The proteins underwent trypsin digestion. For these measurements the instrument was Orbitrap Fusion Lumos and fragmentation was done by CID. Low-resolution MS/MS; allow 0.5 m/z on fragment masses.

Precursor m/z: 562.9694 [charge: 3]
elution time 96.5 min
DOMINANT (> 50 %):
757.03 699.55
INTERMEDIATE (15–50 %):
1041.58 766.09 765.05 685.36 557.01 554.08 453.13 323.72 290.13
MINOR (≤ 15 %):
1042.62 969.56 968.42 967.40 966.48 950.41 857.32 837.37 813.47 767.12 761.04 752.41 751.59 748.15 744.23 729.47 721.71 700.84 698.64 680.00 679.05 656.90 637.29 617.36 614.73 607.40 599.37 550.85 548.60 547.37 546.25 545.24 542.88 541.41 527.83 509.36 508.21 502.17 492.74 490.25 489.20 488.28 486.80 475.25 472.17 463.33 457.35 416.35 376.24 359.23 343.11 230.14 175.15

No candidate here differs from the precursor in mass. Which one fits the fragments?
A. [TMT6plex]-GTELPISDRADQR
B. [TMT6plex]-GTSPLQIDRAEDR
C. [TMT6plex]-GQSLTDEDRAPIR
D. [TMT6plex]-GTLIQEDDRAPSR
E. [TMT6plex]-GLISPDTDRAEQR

Answer: B ([TMT6plex]-GTSPLQIDRAEDR). Counting the matched b and y ions gives 6 for A, 14 for B, 5 for C, 5 for D and 3 for E.

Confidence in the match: 0.99
Identified fragments:
| m/z | ion |
|---|---|
| 175.15 | y(1)+ |
| 290.13 | y(2)+ |
| 323.72 | y(5)++ |
| 502.17 | y(8)++ |
| 700.84 | y(12)++ |
| 475.25 | b(3)+ |
| 685.36 | b(5)+ |
| 813.47 | b(6)+ |
| 1041.58 | b(8)+ |
| 599.37 | b(9)++ |
| 699.55 | b(11)++ |
| 757.03 | b(12)++ |
| 472.17 | y(4)-H2O+ |
| 557.01 | parent-H2O+++ |
| 1042.62 | b(8)+ isotope |